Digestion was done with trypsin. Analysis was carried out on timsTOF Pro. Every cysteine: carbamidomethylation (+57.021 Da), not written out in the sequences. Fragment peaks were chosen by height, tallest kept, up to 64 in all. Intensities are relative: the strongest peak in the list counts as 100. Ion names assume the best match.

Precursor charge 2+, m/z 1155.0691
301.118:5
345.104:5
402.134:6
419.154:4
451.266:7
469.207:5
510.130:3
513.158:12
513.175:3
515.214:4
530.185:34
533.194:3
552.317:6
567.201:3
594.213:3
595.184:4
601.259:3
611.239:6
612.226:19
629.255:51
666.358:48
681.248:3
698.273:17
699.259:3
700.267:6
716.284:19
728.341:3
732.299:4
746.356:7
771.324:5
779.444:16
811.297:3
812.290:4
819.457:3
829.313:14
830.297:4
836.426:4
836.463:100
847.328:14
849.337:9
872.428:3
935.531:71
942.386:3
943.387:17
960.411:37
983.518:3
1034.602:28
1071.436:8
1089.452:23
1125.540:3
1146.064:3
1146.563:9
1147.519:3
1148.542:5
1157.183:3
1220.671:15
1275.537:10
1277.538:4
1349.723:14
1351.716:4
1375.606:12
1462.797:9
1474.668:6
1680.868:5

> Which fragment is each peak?
451.266 is y3 | 552.317 is y4 | 666.358 is y5 | 779.444 is y6 | 836.463 is y7 | 935.531 is y8 | 1034.602 is y9 | 1220.671 is y10 | 1349.723 is y11 | 1462.797 is y12 | 1680.868 is y14 | 345.104 is b3 | 530.185 is b5 | 629.255 is b6 | 716.284 is b7 | 847.328 is b8 | 960.411 is b9 | 1089.452 is b10 | 1275.537 is b11 | 513.158 is b5-17 | 611.239 is b6-18 | 612.226 is b6-17 | 698.273 is b7-18 | 699.259 is b7-17 | 829.313 is b8-18 | 830.297 is b8-17 | 943.387 is b9-17 | 1071.436 is b10-18 | 601.259 is a6 | 1146.064 is prec-18^2 | 1146.563 is prec-17^2

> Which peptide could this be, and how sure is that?
1. DNDGQVSMLEWVVGLNTYLR (confidence 99%)

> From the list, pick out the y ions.
y3, y4, y5, y6, y7, y8, y9, y10, y11, y12 and y14.

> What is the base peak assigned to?
The identity of the m/z 836.463 peak is y7: the last 7 residues (GLNTYLR), charge 1+.

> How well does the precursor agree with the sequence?
That is an error of +3.4 ppm, since the calculated m/z is 1155.0652.